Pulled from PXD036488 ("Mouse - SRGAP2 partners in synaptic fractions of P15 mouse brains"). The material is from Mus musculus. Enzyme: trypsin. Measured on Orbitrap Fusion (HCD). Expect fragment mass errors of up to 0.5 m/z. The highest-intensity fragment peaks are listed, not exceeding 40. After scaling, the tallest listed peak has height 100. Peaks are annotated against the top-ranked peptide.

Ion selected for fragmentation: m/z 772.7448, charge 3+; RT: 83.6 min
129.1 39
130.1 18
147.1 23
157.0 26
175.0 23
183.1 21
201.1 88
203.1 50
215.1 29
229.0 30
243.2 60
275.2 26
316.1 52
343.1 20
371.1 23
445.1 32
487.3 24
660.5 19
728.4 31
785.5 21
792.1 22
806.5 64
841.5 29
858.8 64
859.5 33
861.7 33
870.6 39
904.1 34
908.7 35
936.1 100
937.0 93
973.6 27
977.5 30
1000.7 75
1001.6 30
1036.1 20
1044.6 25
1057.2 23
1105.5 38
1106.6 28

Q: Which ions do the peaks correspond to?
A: 147.1 -> y1, 487.3 -> y4, 728.4 -> y6, 841.5 -> y7, 785.5 -> y13^2, 858.8 -> y14^2, 908.7 -> y15^2, 1044.6 -> y18^2, 229.0 -> b2, 343.1 -> b3, 1036.1 -> b18^2, 129.1 -> y1-18, 201.1 -> a2

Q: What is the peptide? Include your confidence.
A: DLNTGVFNNQENEILKQIVK
ID confidence: very strong
Not ruled out: none in contention